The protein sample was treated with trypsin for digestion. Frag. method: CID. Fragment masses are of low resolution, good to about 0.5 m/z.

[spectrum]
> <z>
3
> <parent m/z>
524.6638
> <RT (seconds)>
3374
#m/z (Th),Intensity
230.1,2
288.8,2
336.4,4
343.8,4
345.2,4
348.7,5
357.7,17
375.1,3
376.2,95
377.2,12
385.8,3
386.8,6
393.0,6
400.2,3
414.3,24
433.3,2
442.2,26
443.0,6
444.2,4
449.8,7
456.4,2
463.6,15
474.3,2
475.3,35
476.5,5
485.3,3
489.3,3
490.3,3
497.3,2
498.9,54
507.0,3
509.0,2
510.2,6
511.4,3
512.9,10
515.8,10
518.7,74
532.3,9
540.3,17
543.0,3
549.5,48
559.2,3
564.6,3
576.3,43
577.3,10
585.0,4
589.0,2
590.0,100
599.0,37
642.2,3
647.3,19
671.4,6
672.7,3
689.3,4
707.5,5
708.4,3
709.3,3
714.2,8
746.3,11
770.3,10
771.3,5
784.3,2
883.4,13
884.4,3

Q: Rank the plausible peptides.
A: [TMT6plex]-PDTVQLLTVK[TMT6plex]
Chance of being right: 99%

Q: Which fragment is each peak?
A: 376.2 -> y1 | 475.3 -> y2 | 576.3 -> y3 | 515.8 -> y7²⁺ | 442.2 -> b2 | 642.2 -> b4 | 770.3 -> b5 | 883.4 -> b6 | 498.9 -> b7²⁺ | 549.5 -> b8²⁺ | 599.0 -> b9²⁺ | 671.4 -> y4-H2O | 540.3 -> b8-H2O²⁺ | 590.0 -> b9-H2O²⁺ | 414.3 -> a2 | 518.7 -> parent-H2O³⁺ | 377.2 -> y1 iso1 | 476.5 -> y2 iso1 | 577.3 -> y3 iso1 | 771.3 -> b5 iso1 | 884.4 -> b6 iso1

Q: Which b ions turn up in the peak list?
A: b2, b4, b5, b6, b7, b8 and b9.

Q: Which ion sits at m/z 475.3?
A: At m/z 475.3: y2, corresponding to the last 2 residues (VK), charge 1+.

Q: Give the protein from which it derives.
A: A-kinase anchor protein 12 (AKAP12, Q02952), residues 193 to 202.

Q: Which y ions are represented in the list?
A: y1, y2, y3 and y7.